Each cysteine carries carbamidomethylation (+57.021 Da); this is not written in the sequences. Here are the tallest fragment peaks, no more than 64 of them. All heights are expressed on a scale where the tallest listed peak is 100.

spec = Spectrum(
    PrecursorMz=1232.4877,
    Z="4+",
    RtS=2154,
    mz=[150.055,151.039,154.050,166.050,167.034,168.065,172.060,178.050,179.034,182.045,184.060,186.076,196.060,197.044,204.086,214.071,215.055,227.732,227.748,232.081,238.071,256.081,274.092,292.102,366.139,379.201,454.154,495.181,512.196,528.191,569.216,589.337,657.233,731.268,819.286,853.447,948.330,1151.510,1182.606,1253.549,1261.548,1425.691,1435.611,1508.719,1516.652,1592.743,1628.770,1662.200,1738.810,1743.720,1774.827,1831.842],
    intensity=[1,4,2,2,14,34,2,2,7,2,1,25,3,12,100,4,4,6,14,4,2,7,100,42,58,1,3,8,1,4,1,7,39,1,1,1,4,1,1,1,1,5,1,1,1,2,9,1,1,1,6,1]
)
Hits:
* N[+3501.2328]ESLETYPLTMK: 90%
Elemental formula: C196H316N24O118S | Monoisotopic mass: 4925.9185 Da | Intensity explained: 78% | Bonds covered: 4 of 11
Labelled peaks:
* 168.065 = HexNAc-2H2O
* 186.076 = HexNAc-H2O
* 204.086 = HexNAc
* 274.092 = NeuAc-H2O
* 292.102 = NeuAc
* 366.139 = HexHexNAc
* 379.201 = y(3)+
* 512.196 = HexHexNAcFuc
* 528.191 = Hex2HexNAc
* 589.337 = y(5)+
* 657.233 = HexHexNAcNeuAc
* 853.447 = y(7)+
* 1182.606 = y(10)+
* 1425.691 = Y0+
* 1628.770 = Y1+
* 1774.827 = Y1+Fuc+
* 1831.842 = Y2+

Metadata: Enzyme used for proteolysis: trypsin. Acquired with HCD fragmentation.